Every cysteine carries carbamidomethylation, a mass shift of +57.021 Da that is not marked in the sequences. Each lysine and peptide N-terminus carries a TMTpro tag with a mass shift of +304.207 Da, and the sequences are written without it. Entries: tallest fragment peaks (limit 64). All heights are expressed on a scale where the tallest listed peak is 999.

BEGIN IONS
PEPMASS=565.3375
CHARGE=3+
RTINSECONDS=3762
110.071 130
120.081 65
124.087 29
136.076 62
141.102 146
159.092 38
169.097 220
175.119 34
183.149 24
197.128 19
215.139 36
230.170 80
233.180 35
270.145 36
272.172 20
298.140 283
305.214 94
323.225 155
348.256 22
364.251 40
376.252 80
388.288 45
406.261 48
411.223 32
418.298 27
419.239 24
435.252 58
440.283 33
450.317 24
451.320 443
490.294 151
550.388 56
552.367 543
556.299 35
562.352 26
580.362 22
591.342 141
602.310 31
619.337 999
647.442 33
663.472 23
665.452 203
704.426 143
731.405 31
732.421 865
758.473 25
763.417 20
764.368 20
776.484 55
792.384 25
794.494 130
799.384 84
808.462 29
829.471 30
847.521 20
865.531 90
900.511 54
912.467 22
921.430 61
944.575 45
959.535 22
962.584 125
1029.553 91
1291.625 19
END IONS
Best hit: ANELPAELTK - confident, 99%
Modifications: only the fixed ones
Calculated monoisotopic mass: 1692.9907 Da
Error: -0.0 ppm
Backbone bonds with an ion: 9 of 9
Fragment ions: [(141.102, "int. PA-28"), (169.097, "int. PA"), (197.128, "int. LT-18"), (215.139, "int. LT"), (298.140, "int. PAE"), (305.214, "whole tag"), (348.256, "a(1)"), (376.252, "b(1)"), (411.223, "int. ELPA"), (451.320, "y(1)"), (490.294, "b(2)"), (552.367, "y(2)"), (591.342, "a(3)"), (602.310, "b(3)-17"), (619.337, "b(3)"), (647.442, "y(3)-18"), (665.452, "y(3)"), (704.426, "a(4)"), (732.421, "b(4)"), (776.484, "y(4)-18"), (794.494, "y(4)"), (829.471, "b(5)"), (847.521, "y(5)-18"), (865.531, "y(5)"), (900.511, "b(6)"), (944.575, "y(6)-18"), (962.584, "y(6)"), (1029.553, "b(7)")]

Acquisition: The sample under study is from Rattus norvegicus. Sample details: material: hippocampus; time: young adult (8 weeks old at start); tmt mix: ethanol gavage and water gavage rats; fraction: 22. For digestion, trypsin was used. Measurements were performed with Q Exactive HF as the instrument.